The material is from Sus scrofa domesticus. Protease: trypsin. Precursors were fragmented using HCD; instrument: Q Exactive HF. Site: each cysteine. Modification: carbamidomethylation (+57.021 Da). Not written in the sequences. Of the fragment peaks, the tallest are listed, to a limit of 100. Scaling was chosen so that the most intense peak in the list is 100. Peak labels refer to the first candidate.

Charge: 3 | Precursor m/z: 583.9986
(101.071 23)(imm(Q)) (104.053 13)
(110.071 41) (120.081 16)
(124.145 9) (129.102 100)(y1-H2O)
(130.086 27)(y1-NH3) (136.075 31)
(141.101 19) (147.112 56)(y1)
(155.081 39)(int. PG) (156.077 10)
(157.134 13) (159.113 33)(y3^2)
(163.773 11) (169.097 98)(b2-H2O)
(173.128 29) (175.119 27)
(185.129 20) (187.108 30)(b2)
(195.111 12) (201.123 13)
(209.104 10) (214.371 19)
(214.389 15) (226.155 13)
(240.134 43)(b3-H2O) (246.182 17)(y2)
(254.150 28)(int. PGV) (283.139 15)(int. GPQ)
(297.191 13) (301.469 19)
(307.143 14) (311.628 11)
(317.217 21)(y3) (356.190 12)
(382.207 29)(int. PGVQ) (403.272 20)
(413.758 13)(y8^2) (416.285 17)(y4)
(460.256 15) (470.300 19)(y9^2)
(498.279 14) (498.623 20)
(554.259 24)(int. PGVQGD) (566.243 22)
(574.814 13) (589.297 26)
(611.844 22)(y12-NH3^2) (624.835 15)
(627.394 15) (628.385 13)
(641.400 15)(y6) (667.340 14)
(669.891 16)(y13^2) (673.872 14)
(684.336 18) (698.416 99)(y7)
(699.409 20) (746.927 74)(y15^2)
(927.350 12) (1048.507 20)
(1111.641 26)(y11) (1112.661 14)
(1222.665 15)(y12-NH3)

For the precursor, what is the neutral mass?
The calculation (m/z − 1.00728) × 3 returns 1748.974 Da.

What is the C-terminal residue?
Lysine (K)

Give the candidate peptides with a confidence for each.
VSAPGVQGDLKGPQVAVK (0.99)

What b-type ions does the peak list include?
b2.

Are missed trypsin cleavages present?
n = 1; after K11.

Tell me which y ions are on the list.
y1, y2, y3, y4, y6, y7, y8, y9, y11, y13 and y15.

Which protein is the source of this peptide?
AHNAK nucleoprotein (AHNAK, A0ABB5UP96), residues 520 to 537 (not unique: other genes encoding it, 9).